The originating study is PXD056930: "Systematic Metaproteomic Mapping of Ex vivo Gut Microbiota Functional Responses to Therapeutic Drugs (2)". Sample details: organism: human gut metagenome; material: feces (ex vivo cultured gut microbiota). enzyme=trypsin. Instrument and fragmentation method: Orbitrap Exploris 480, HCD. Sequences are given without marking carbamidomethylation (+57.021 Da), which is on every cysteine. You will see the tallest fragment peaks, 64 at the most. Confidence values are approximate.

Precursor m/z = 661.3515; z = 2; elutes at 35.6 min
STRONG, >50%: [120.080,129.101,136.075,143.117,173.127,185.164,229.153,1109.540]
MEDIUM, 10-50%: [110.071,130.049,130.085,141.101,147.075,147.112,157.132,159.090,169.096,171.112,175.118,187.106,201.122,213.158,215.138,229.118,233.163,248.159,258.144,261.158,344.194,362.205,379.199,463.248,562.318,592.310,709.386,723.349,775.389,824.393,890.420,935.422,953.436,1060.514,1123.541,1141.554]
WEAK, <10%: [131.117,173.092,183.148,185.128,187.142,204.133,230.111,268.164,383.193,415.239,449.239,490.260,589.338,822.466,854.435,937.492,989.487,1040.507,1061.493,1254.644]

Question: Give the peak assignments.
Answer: y(1) = 147.11 | y(2) = 248.16 | y(3) = 362.21 | y(4) = 463.25 | y(5) = 562.32 | y(6) = 709.39 | y(7) = 822.47 | y(8) = 937.49 | y(10) = 1109.54 | b(2) = 213.16 | y(1)-18 = 129.10 | y(1)-17 = 130.09 | y(3)-18 = 344.19 | a(2) = 185.16 | immonium F = 120.08

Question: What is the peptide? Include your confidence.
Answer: {"LVGDDLFVTNTK": "secure, 99%"}

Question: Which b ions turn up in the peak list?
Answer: b2.

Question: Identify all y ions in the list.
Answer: y1, y2, y3, y4, y5, y6, y7, y8 and y10.

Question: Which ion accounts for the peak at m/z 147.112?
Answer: At m/z 147.112: y(1), corresponding to the last residue (K), charge 1+.